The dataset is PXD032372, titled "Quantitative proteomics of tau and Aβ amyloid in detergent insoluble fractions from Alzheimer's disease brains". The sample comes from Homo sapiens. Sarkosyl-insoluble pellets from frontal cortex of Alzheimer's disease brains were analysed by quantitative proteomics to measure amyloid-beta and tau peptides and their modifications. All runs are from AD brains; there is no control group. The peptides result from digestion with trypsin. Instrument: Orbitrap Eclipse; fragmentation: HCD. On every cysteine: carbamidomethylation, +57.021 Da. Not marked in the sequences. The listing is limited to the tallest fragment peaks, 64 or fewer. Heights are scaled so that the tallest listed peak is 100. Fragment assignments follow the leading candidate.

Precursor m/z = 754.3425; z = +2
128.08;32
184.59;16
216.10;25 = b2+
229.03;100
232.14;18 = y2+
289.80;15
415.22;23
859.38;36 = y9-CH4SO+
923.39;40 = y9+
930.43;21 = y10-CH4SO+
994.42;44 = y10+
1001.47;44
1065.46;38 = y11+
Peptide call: SQGGLAAGGSLDM[+15.9949]N[+0.9840]GR (85%)
Modified residues: oxidation on M13 and deamidation on N14 | Monoisotopic mass: 1506.6733 Da | Precursor error: -1.9 ppm | Explained intensity: 49% | Bond coverage: 5 of 15 | Protein: Calcium/calmodulin-dependent protein kinase kinase 2 (CAMKK2, Q96RR4) | Residues: 105-120 | Species: Homo sapiens | Order taken from the database: S1-Q2, G3-L5, G8-N14, G15-R16